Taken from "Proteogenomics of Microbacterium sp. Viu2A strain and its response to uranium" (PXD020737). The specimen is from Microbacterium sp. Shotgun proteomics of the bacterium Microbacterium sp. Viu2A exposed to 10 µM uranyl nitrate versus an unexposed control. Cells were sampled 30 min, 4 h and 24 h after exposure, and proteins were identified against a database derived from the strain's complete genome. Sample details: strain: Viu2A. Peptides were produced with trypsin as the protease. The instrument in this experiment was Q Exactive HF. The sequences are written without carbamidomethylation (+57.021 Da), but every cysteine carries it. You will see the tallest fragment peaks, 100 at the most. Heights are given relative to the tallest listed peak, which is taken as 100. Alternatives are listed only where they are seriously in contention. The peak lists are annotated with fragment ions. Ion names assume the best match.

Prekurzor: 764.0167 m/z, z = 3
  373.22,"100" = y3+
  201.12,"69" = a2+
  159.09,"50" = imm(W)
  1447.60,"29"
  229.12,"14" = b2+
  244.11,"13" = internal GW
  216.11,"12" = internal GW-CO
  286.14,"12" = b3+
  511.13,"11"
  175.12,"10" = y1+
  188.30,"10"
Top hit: DLGWTDEQQDDPFRVDPTR - low, 60%